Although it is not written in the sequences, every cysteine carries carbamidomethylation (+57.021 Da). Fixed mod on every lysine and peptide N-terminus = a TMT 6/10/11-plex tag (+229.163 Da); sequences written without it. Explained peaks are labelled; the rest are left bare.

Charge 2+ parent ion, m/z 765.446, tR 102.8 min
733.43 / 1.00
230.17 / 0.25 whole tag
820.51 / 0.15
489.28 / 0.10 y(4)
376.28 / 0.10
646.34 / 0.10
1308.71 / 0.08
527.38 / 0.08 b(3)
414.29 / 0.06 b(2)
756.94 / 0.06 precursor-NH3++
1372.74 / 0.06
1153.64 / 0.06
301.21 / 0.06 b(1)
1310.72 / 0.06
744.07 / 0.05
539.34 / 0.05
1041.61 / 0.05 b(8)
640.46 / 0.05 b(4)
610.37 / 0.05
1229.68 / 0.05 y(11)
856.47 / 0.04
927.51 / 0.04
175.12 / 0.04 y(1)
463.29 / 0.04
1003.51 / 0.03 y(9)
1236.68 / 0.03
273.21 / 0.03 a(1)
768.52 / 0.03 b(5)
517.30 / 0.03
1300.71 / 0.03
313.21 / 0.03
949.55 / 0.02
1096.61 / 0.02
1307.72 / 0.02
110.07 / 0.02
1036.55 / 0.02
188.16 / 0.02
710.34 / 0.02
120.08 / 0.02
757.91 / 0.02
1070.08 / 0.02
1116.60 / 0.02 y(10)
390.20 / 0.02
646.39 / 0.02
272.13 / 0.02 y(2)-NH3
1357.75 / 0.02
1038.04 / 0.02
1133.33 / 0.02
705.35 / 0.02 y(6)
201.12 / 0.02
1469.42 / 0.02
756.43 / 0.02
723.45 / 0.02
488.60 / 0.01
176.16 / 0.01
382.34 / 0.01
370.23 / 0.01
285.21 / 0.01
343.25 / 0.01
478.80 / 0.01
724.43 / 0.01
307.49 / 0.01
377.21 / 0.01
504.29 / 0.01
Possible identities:
1. ALLLQGTDSLNR | 99%
Share of listed intensity explained: 27% | Backbone bonds with an ion: 8 of 11 | Source protein: t-SNARE coiled-coil homology domain-containing protein (VTI1B, A0ABI7YRM6) | Measured neutral mass: 1528.877 Da
Probable second peptide in the scan: M[Oxidation]GFEPLAYK/2 at m/z 765.43, with 376.28 y(1), 539.34 y(2), 610.37 y(3), 710.34 b(4), 723.45 y(4), 820.51 y(5), 949.55 y(6), 1153.64 y(8)

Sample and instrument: Origin (species): Felis catus. Sample conditions: material: kidney cortex. Protease used: trypsin. These spectra were measured on Orbitrap Fusion Lumos.